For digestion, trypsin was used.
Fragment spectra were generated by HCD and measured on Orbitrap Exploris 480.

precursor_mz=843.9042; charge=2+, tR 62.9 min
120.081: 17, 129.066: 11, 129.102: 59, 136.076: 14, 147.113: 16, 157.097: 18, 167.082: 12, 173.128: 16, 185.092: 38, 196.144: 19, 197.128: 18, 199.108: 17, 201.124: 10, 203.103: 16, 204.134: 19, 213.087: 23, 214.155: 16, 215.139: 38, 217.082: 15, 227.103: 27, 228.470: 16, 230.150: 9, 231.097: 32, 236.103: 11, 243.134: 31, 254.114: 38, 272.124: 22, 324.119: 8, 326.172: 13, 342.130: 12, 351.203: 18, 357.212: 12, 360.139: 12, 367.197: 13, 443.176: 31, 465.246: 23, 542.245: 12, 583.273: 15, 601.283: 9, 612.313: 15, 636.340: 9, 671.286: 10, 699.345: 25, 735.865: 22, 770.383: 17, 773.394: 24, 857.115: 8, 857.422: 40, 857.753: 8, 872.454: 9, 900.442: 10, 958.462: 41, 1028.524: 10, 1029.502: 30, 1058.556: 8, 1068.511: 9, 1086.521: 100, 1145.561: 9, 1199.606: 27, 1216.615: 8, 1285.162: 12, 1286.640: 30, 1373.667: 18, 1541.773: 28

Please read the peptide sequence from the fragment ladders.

The uncharged mass of the precursor at m/z 843.9042 (2+) is 1685.794 Da.

y-ion ladder, read starting at the C-terminus, from H2O plus a proton (19.018):
y1 147.113: +128.095 = K
y2 204.134: +57.021 = G
y3 351.203: +147.069 = F
y4 465.246: +114.043 = N
y5 612.313: +147.067 = F
y6 699.345: +87.032 = S
y7 770.383: +71.038 = A
y8 857.422: +87.039 = S
y9 958.462: +101.040 = T
y10 1029.502: +71.040 = A
y11 1086.521: +57.019 = G
y12 1199.606: +113.085 = L/I
y13 1286.640: +87.034 = S
y14 1373.667: +87.027 = S
Difference between MH+ and the last y ion: 313.13 = an unresolved gap

Reading the b ions from the N-terminus, with a proton (1.007) as the start:
b2 217.082: +216.075 = a gap that may be C + L/I, or D + T, or E + S (this step gives no order)
b ion 601.283: +384.201 = an unresolved gap

Across the two ladders, b 217.082 to the complement of y 1373.667: 97.06 = P

Sequence with mass gaps: [216.075]PSSLGATSASFNFGK. Each L may be isoleucine.

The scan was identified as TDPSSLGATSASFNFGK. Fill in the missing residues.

216.075 = TD (calculated 216.075)
Peptide mass: 1685.790 Da (calculated).

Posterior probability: 0.99
Marked peaks:
- 120.081: Imm-F
- 129.102: y1-H2O+
- 147.113: y1+
- 204.134: y2+
- 217.082: b2+
- 254.114: int. PSS-H2O
- 272.124: int. PSS
- 351.203: y3+
- 465.246: y4+
- 583.273: b6-H2O+
- 601.283: b6+
- 612.313: y5+
- 699.345: y6+
- 735.865: y15++
- 770.383: y7+
- 857.422: y8+
- 958.462: y9+
- 1029.502: y10+
- 1068.511: y11-H2O+
- 1086.521: y11+
- 1199.606: y12+
- 1286.640: y13+
- 1373.667: y14+